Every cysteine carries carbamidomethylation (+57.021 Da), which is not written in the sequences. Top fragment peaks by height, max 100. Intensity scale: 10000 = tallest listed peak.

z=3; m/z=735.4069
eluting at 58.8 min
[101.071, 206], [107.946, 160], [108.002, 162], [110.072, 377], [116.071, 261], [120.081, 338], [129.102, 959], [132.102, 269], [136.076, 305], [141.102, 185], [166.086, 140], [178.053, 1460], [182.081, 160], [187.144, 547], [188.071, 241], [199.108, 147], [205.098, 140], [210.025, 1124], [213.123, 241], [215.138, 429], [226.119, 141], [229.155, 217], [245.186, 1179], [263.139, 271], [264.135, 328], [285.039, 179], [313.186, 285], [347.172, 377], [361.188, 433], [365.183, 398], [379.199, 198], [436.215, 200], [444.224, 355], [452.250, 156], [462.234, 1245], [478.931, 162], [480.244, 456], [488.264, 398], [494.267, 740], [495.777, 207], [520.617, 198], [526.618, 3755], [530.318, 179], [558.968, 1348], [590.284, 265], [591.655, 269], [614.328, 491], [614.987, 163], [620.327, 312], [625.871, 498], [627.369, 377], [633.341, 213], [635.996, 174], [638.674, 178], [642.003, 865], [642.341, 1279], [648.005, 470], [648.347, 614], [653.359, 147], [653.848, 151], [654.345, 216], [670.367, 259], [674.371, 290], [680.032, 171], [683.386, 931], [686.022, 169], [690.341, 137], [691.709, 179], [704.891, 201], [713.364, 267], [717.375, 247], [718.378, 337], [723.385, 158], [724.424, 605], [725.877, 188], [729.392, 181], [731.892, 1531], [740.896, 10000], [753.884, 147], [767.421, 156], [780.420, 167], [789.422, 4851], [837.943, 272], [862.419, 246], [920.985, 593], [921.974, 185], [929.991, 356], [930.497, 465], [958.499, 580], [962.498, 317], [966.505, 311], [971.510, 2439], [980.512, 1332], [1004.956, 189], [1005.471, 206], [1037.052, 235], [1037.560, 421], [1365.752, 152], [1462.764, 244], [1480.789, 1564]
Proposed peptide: VVRKPAQSRLDDDPPPSTLL
P(correct): 0.90
Theoretical neutral mass: 2203.1961 Da | Precursor error: +1.3 ppm | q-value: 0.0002 | Order taken from the database: V1-Q7, S8-D11, P16-S17
What each peak is: 132.102 [y1] | 245.186 [y2] | 530.318 [y5] | 627.369 [y6] | 724.424 [y7] | 713.364 [y13 2+] | 625.871 [b11 2+] | 1365.752 [b12] | 683.386 [b12 2+] | 1480.789 [b13] | 740.896 [b13 2+] | 789.422 [b14 2+] | 837.943 [b15 2+] | 929.991 [b17 2+] | 980.512 [b18 2+] | 1037.052 [b19 2+] | 674.371 [b12-H2O 2+] | 1462.764 [b13-H2O] | 731.892 [b13-H2O 2+] | 780.420 [b14-H2O 2+] | 920.985 [b17-H2O 2+] | 971.510 [b18-H2O 2+] | 729.392 [precursor-H2O 3+] | 187.144 [TL-CO internal] | 215.138 [TL internal] | 379.199 [PPPS internal] | 480.244 [PPPST internal] | 101.071 [imm. Q] | 930.497 [b17 2+ isotope] | 1037.560 [b19 2+ isotope]

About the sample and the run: Origin (species): Homo sapiens. Sample conditions: material: prefrontal cortex, sarkosyl-insoluble filament extract; clinical group: FTLD-TDP type C; extract: sarkosyl-insoluble, chymotrypsin digest; fraction: 4. The protein sample was treated with chymotrypsin for digestion. The fragmentation method was HCD, and the measurements were made on Q Exactive Plus.